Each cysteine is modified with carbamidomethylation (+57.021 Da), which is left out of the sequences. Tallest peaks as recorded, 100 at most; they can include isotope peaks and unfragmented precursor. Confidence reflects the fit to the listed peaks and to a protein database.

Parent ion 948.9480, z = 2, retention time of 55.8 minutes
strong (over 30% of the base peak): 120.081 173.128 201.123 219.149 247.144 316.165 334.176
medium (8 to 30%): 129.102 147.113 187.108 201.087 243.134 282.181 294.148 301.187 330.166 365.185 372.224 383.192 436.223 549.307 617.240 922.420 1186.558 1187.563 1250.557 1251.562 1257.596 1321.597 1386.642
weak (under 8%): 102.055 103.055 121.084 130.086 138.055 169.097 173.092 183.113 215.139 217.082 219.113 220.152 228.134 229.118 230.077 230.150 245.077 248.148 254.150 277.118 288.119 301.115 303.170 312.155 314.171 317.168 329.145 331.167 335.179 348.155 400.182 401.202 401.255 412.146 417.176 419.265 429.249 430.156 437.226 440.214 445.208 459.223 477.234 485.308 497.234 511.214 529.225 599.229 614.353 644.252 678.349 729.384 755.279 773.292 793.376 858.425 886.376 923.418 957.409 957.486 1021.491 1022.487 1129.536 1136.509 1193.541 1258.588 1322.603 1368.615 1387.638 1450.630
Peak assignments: 102.055 -> imm. E, 120.081 -> imm. F, 121.084 -> imm. F isotope, 129.102 -> y1-H2O, 130.086 -> y1-NH3, 147.113 -> y1, 169.097 -> internal VS-H2O, 173.092 -> internal EA-CO, 173.128 -> internal SL-CO, 183.113 -> internal SL-H2O, 187.108 -> internal VS, 201.087 -> internal EA, 201.123 -> internal SL, 215.139 -> internal LE-CO, 217.082 -> internal ED-CO, 219.149 -> a2, 220.152 -> a2 isotope, 229.118 -> internal VE, 230.077 -> internal GGD, 230.150 -> y2-CH4SO, 243.134 -> internal LE, 245.077 -> internal ED, 247.144 -> b2, 248.148 -> b2 isotope, 277.118 -> y2-NH3, 294.148 -> y2, 301.115 -> internal AGGD, 301.187 -> y3-CH4SO, 312.155 -> internal SLE-H2O, 314.171 -> internal LEA, 316.165 -> b3-H2O, 317.168 -> b3-H2O isotope, 329.145 -> internal GGDV, 330.166 -> internal SLE, 331.167 -> internal SLE isotope, 334.176 -> b3, 335.179 -> b3 isotope, 348.155 -> y3-NH3, 365.185 -> y3, 372.224 -> y4-CH4SO, 401.202 -> internal SLEA, 429.249 -> b4-H2O, 436.223 -> y4, 437.226 -> y4 isotope, 485.308 -> y5-CH4SO, 549.307 -> y5, 614.353 -> y6-CH4SO, 678.349 -> y6, 793.376 -> y7, 858.425 -> y8-CH4SO, 922.420 -> y8, 923.418 -> y8 isotope, 957.486 -> y9-CH4SO, 1021.491 -> y9, 1022.487 -> y9 isotope, 1129.536 -> y11-CH4SO, 1136.509 -> y10, 1186.558 -> y12-CH4SO, 1187.563 -> y12-CH4SO isotope, 1193.541 -> y11, 1250.557 -> y12, 1251.562 -> y12 isotope, 1257.596 -> y13-CH4SO, 1258.588 -> y13-CH4SO isotope, 1321.597 -> y13, 1322.603 -> y13 isotope, 1386.642 -> y14-CH4SO, 1387.638 -> y14-CH4SO isotope, 1450.630 -> y14
Proposed sequence: FVSLEAGGDVEDELAAM(ox)K (99%)
Mods: oxidation on M17
Molecular formula: C81H129N19O31S
Matched intensity: 86%
Measured neutral mass: 1895.881 Da
Peptide ends: one end was not made by the enzyme
Stretches of unproven order: F1-V2

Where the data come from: Sample species: Synechococcus elongatus PCC 7942 = FACHB-805. The peptides come from proteins digested with trypsin. Note that the instrument was Q Exactive.